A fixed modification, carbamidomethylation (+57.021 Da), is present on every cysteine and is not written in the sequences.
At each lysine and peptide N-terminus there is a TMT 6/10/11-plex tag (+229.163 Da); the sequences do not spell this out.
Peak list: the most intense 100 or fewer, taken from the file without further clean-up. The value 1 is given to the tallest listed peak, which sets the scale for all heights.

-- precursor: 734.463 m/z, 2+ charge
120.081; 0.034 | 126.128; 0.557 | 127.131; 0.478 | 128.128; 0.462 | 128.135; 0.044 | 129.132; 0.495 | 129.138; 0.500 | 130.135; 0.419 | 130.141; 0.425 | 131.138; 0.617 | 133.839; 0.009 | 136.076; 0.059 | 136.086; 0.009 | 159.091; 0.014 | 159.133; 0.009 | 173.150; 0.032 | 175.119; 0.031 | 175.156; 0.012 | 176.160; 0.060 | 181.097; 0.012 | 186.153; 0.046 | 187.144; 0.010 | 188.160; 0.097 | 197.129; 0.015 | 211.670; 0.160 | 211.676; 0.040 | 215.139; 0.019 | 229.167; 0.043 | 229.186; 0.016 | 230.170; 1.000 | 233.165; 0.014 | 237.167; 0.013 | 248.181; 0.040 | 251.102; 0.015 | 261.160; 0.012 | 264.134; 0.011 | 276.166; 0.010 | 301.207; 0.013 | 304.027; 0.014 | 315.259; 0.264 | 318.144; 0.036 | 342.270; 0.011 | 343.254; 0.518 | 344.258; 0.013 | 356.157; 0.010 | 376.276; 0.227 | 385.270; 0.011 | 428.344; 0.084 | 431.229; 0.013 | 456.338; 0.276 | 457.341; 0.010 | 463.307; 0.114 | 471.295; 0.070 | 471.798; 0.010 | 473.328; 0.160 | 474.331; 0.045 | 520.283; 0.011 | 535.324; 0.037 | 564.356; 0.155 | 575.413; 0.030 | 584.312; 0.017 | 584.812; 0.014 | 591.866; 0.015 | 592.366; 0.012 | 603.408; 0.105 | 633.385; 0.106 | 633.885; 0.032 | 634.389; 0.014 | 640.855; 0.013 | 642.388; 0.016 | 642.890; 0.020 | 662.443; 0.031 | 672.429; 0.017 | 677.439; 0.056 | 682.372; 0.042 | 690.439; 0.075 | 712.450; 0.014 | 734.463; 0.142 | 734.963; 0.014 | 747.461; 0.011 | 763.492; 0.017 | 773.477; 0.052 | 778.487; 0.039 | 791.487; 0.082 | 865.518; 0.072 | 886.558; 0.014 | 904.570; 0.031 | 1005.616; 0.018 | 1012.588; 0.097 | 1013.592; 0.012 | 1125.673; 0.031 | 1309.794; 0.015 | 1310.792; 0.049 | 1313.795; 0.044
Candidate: LIFSTITSK
Estimated confidence: very strong, 99%
Lower-ranked matches: n/a
Monoisotopic mass: 1466.9114 Da | Share of listed intensity explained: 83% | Bond coverage: 8 of 8 | Observed mass: 1466.911 Da
Peak identities: y1 (376.276), y2 (463.307), y3 (564.356), y4 (677.439), y5 (778.487), y6 (865.518), y7 (1012.588), y8 (1125.673), b1 (343.254), b2 (456.338), b3 (603.408), b4 (690.439), b5 (791.487), b6 (904.570), b7 (1005.616), b4-H2O (672.429), b5-H2O (773.477), b6-H2O (886.558), a1 (315.259), a2 (428.344), a3 (575.413), a4 (662.443), a5 (763.492), p++ (734.463), int. TI-CO (187.144), int. TI-H2O (197.129), int. TI (215.139), int. IF-CO (233.165), int. IF (261.160), imm(F) (120.081), cleaved tag (230.170), tag reporter (126.128), tag reporter (127.131), tag reporter (128.128), tag reporter (128.135), tag reporter (129.132), tag reporter (129.138), tag reporter (130.135), tag reporter (130.141), tag reporter (131.138), b1 M+1 (344.258), b2 M+1 (457.341), p++ M+1 (734.963), y7 M+1 (1013.592)

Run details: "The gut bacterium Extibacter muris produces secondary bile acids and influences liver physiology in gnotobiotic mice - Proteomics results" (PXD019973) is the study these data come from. The sample analysed here came from Mus musculus. Experimental condition: material: liver. The proteins were cleaved with trypsin. Spectrometer: Q Exactive HF.